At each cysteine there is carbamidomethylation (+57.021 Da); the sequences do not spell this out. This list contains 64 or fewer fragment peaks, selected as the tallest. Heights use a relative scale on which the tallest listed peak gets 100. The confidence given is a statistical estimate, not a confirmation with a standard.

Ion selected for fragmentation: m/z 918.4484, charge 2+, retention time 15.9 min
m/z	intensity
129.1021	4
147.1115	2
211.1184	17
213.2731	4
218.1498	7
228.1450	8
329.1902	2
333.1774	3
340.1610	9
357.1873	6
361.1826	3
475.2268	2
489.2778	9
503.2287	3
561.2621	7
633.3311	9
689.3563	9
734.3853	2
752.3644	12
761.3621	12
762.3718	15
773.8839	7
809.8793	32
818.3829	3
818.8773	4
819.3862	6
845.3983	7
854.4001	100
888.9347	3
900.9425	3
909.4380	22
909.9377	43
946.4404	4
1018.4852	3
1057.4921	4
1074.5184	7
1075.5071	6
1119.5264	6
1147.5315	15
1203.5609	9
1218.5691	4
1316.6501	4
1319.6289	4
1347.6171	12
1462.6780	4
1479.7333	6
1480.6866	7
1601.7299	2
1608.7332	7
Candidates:
- AREYLEQQEAERDAK (confident, 99%)
Modifications: none
Formula: C76H122N24O29
Mass error: +0.7 ppm
Protein match: Transcription termination/antitermination protein NusA (nusA, N0BCN7)
Order not shown by the fragments: A1-R2
Fragment assignments: precursor-NH3^2 909.9377, b13^2 809.8793, precursor-H2O^2 909.4380, b2-NH3 211.1184, b9 1147.5315, b6 762.3718, b11 1347.6171, b12^2 752.3644, y10 1203.5609, y4 489.2778, y6 689.3563, b3-NH3 340.1610, b5 633.3311, b2 228.1450, y13 1608.7332, b14^2 845.3983, y9 1074.5184, y2 218.1498, b3 357.1873, y12 1479.7333, b10 1218.5691, y1-H2O 129.1021, y11 1316.6501, a11 1319.6289, y9-NH3 1057.4921, y12-NH3 1462.6780, y8 946.4404, b8 1018.4852, b4-NH3 503.2287, y3 333.1774, b13-NH3 1601.7299, a6 734.3853, y1 147.1115, a3 329.1902

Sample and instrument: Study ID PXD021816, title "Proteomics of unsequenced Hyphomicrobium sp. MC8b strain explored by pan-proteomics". Organism(s): Hyphomicrobium sp. MC8b. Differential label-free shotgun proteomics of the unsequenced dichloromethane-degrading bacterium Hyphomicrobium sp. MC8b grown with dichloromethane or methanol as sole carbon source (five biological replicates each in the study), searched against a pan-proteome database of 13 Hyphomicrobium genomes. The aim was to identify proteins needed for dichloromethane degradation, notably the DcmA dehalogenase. Experimental condition: strain: MC8b; material: cells; medium: mineral minimal medium; time: exponential phase; genome: PRJEB40967. The proteins had been digested by trypsin. For these measurements the instrument was Q Exactive HF.